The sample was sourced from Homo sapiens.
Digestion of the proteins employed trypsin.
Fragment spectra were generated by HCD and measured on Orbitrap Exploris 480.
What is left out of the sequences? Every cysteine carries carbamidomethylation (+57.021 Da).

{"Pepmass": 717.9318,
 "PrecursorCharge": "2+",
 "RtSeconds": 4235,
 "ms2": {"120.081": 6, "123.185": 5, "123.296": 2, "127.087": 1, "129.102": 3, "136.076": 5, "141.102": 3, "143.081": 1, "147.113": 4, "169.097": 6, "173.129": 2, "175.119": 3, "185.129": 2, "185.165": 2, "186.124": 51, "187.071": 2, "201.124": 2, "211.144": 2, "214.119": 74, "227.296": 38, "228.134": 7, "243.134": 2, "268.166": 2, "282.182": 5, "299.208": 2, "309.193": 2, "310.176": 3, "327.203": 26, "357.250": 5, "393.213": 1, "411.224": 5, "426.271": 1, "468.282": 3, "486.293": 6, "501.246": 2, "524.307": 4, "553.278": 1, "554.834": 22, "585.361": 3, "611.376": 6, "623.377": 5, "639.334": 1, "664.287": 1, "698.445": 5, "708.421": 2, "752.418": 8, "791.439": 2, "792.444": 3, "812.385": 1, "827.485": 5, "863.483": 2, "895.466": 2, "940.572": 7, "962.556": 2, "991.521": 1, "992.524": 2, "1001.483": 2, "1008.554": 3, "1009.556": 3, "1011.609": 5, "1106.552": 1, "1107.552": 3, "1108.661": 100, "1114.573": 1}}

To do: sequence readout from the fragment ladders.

Precursor m/z 717.9318, charge 2+, neutral mass 1433.849 Da.

y ions read from the C-terminal end; the starting point is water plus a proton (19.018):
y1 147.113: +128.095 = K
y3 357.250: +210.137 = a gap, perhaps L/I + P
y4 486.293: +129.043 = E
y5 585.361: +99.068 = V
y6 698.445: +113.084 = L/I
y7 827.485: +129.040 = E
y8 940.572: +113.087 = L/I
y9 1011.609: +71.037 = A
y10 1108.661: +97.052 = P
The last y ion falls 326.20 short of MH+, which corresponds to a gap that this step does not resolve

b series, read from the N-terminus, beginning at a proton (1.007):
b2 214.119: +213.112 = a gap, perhaps G + R, or N + V
b3 327.203: +113.084 = L/I

What the steps support is [213.112 Da]LPALELVE[210.137 Da]K; they leave the rest open. L = Leu or Ile.

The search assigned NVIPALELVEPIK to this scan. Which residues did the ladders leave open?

NV weighs 213.111, for the gap of 213.112.
PI weighs 210.137, for the gap of 210.137.
Total: 1433.849 Da calculated, 1433.849 Da from the precursor.

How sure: confident, 99%
Fragment assignments:
147.11,y1
357.25,y3
486.29,y4
585.36,y5
698.45,y6
827.49,y7
940.57,y8
1011.61,y9
1108.66,y10
554.83,y10^2+
611.38,y11^2+
214.12,b2
327.20,b3
129.10,y1-H2O
468.28,y4-H2O
309.19,b3-H2O
310.18,b3-NH3
186.12,a2
299.21,a3
141.10,internal PA-CO
169.10,internal PA
185.13,internal AL
211.14,internal IP
243.13,internal LE
282.18,internal IPA
411.22,internal PALE
524.31,internal PALEL
623.38,internal PALELV